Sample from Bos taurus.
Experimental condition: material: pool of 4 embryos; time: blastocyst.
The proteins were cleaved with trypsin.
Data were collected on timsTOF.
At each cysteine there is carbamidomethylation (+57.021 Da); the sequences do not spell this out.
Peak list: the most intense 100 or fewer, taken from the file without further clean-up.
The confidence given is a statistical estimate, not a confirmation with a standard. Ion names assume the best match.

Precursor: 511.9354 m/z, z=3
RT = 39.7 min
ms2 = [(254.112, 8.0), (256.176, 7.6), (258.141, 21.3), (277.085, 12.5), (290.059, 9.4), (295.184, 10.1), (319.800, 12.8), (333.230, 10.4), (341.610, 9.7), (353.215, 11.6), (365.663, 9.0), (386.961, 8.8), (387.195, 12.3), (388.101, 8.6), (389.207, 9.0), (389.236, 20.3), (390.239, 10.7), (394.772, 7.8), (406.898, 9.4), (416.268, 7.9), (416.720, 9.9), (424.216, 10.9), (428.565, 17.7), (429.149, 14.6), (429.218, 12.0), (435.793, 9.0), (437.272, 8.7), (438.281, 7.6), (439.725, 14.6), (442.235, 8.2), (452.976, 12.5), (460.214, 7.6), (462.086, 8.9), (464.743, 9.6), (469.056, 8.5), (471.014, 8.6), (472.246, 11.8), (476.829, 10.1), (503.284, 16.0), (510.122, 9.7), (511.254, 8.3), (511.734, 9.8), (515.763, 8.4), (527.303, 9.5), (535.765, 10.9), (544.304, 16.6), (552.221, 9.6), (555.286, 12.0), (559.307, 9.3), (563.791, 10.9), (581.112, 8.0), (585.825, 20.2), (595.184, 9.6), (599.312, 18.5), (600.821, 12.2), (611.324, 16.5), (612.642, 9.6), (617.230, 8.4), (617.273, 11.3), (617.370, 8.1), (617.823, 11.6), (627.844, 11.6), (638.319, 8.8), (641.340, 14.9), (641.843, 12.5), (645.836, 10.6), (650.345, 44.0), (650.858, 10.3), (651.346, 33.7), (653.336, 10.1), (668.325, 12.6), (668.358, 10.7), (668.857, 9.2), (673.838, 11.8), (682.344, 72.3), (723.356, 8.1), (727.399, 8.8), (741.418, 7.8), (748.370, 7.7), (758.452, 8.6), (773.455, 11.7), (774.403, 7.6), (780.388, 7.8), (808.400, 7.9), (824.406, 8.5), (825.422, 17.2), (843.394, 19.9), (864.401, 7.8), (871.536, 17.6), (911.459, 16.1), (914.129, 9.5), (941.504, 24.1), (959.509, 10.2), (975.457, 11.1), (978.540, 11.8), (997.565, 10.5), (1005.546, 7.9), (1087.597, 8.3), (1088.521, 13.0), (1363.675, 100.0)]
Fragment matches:
y2-H2O+	258.141
y3+	389.236
y3+ M+1	390.239
int. SEVR	472.246
y4+	503.284
y9++	544.304
y10-CH4SO++	585.825
y10++	617.823
y11-CH4SO++	650.345
y11-NH3++	673.838
y11++	682.344
y7+	871.536
y9+	1087.597
y11+	1363.675
Possible sequences:
* GIEM(+15.99)SEVRLNLEK, high, 99%
PTMs: oxidation on M4
Elemental formula: C64H112N18O23S
Calculated monoisotopic mass: 1532.7868 Da
Precursor error: -1.6 ppm
Share of listed intensity explained: 29%
Backbone bonds with an ion: 6 of 12
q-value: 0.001
From protein: Dihydrolipoyl dehydrogenase, mitochondrial (DLD, F1N206)
Protein's organism: Bos taurus
Neutral mass: 1532.784 Da
Order taken from the database: G1-I2, S5-E6, V7-L9, L11-K13